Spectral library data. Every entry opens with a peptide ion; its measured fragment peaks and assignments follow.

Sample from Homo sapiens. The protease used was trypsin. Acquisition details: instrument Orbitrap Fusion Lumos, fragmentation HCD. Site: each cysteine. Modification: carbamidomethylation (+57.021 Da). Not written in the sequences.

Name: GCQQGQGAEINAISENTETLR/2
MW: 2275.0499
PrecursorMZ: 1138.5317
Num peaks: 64
138.055 5
146.092 3
175.119 13 y1+
204.087 8
218.059 12 b2+
239.114 5
240.098 6
257.124 13 int QQ
288.203 5 y2+
289.096 5 int CQ
297.119 6
314.146 9 int QQG
346.117 14 b3+
354.141 10
363.144 8
371.167 5 int QGQG
389.250 14 y3+
408.150 4
425.178 10
457.149 4 b4-NH3+
465.174 4
474.177 12 b4+
481.171 3
482.201 7
514.172 6 b5-NH3+
518.293 8 y4+
531.198 10 b5+
548.224 6
553.235 4
596.196 4
597.204 5
619.341 10 y5+
642.230 7 b6-NH3+
659.256 9 b6+
716.280 4 b7+
733.384 21 y6+
769.304 5 b8-H2O+
770.291 5 b8-NH3+
787.314 6 b8+
862.427 13 y7+
898.346 5 b9-H2O+
899.335 4 b9-NH3+
916.355 5 b9+
931.447 5 y8-H2O+
932.437 4 y8-NH3+
949.458 100 y8+
1021.003 4 y19-H2O++
1021.500 6 y19-NH3++
1029.438 5 b10+
1062.543 32 y9+
1133.580 28 y10+
1197.497 3 b12-NH3+
1214.522 4 b12+
1230.600 6 y11-NH3+
1247.622 57 y11+
1360.706 29 y12+
1471.745 4 y13-H2O+
1472.737 4 y13-H2O+ isotope
1489.749 27 y13+
1560.785 11 y14+
1600.789 4 y15-NH3+
1617.808 33 y15+
1745.866 4 y16+
1802.889 15 y17+
Confidence in the match: secure, 99%

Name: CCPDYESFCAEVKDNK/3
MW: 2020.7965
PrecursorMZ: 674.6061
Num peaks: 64
120.081 43 imm(F)
129.102 20 y1-H2O+
133.043 21 a1+
136.076 25 imm(Y)
139.050 22
147.113 14 y1+
175.119 13
178.064 96
187.108 11
201.123 8
204.080 10
213.033 10
213.087 24
215.139 14
217.082 9
238.082 11
243.134 35
261.156 57 y2+
266.077 42
282.181 10
293.073 16 a2+
302.134 11
319.161 9
321.068 48 b2+
338.207 13
356.218 19
373.208 16
376.151 14 int PDY
376.183 34 y3+
393.206 13
395.119 40
407.229 21
411.224 20
415.219 20
425.239 38
432.246 11
441.733 100
443.250 15
466.156 10
496.761 9
504.278 18 y4+
505.193 19 int PDYE
524.308 31
561.288 15
566.807 15
603.346 11 y5+
632.325 27
665.328 9
732.319 15
745.336 12 y12++
785.406 35
795.390 22
803.426 13 y7+
831.384 10
842.870 10 y14-NH3++
851.375 64 y14++
875.342 11
882.458 76
963.457 18 y8+
974.410 16
992.518 14
1121.479 9
1197.558 15 y10+
1441.594 14
Confidence in the match: secure, 99%

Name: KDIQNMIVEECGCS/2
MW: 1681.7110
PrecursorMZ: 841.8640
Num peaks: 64
129.102 20
133.043 50 imm(C(cam))
136.076 17
157.061 12
171.076 10
175.119 15
190.064 12 int CG-CO
201.033 15
201.123 11 int DI-CO
203.103 33
214.082 23
218.059 63 int CG
226.118 11 b2-H2O+
229.118 18 int DI
231.097 45 int EE-CO
235.086 23
244.129 18 b2+
248.070 16 y2-H2O+
259.092 11 int EE
266.080 83 y2+
270.145 14
272.070 18 int EC-H2O
290.080 16 int EC
305.091 14 y3-H2O+
323.102 20 y3+
329.091 15
346.117 21
355.162 10
357.213 24 b3+
358.159 13 int VEE
359.175 14 int NMI
367.124 11
378.090 55 int CGC
390.234 12
401.112 30 int EEC-H2O
419.123 13 int EEC
458.131 13
468.244 10 b4-NH3+
475.160 23
483.133 59 y4+
485.275 14 b4+
487.231 12 int IQNM
582.287 21 b5-NH3+
592.239 12
593.293 34
599.315 12 b5+
612.176 20 y5+
636.172 10
713.329 26 b6-NH3+
730.355 46 b6+
741.217 19 y6+
815.444 18
819.406 15
826.413 28 b7-NH3+
829.426 10
914.520 10
925.484 16 b8-NH3+
929.460 10
942.509 100 b8+
1071.551 45 b9+
1200.593 39 b10+
1360.619 10 b11+
1361.627 11 b11+ isotope
1417.645 12 b12+
Confidence in the match: secure, 99%

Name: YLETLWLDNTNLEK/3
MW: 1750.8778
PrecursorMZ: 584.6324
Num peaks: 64
120.081 6
129.102 4 y1-H2O+
130.065 16
130.086 4 y1-NH3+
136.076 31 imm(Y)
147.113 7 y1+
159.092 62 imm(W)
187.087 17
201.123 5 int LD-CO
213.087 7
215.139 5 int TL
216.098 5 int NT
229.118 9 int LD
230.077 4 int DN
243.134 6 int LE
249.160 37 a2+
258.145 7 y2-H2O+
272.176 9 int LW-CO
276.155 8 y2+
277.155 23 b2+
300.171 9 int LW
326.171 19 int LET-H2O
344.182 12 int LET
360.192 5
378.202 4 a3+
389.240 8 y3+
401.219 5 int TLW
406.197 11 b3+
415.198 4 int WLD
439.255 4
457.267 5 int LETL
463.234 4
473.276 5
485.200 5
489.235 16 b4-H2O+
503.283 12 y4+
507.245 15 b4+
512.251 5
530.261 6 int ETLW
558.251 7
574.324 4
575.308 4
592.334 12 a5+
602.319 17 b5-H2O+
604.330 19 y5+
620.330 15 b5+
643.345 3
659.353 4
670.268 4
675.313 4
700.364 4 y6-H2O+
701.348 9 y6-NH3+
718.374 37 y6+
761.393 3
778.418 5 a6+
788.399 10 b6-H2O+
806.409 14 b6+
815.390 11 y7-H2O+
816.376 23 y7-NH3+
833.401 100 y7+
928.476 6 y8-H2O+
929.462 9 y8-NH3+
946.485 33 y8+
1132.564 6 y9+
Confidence in the match: secure, 99%

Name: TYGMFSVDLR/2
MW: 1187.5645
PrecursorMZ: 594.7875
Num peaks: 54
110.071 2
120.081 8 imm(F)
129.102 3
136.076 10 imm(Y)
147.113 2
175.119 6 y1+
178.245 2
185.165 1
192.102 3
193.097 3 int YG-CO
197.129 1
201.123 3 int DL-CO
213.087 1
215.139 1
219.113 1
221.092 2 int YG
229.118 2 int DL
237.123 100 a2+
246.181 1
258.144 1
263.139 1
265.118 16 b2+
269.077 2
271.176 1 y2-NH3+
276.155 1
288.203 37 y2+
292.128 1
304.129 2 b3-H2O+
322.140 30 b3+
350.171 3
352.132 2 int YGM
357.067 1
377.182 3
386.203 1 y3-NH3+
403.230 3 y3+
425.187 1 a4+
428.263 1
453.180 1 b4+
488.235 4
502.299 4 y4+
563.774 1
589.331 20 y5+
617.363 1
692.325 2
736.400 37 y6+
782.393 1
807.350 2
867.440 11 y7+
906.454 1 y8-H2O+
907.445 1
908.437 1
924.461 89 y8+
1058.493 1
1087.526 3 y9+
Confidence in the match: secure, 99%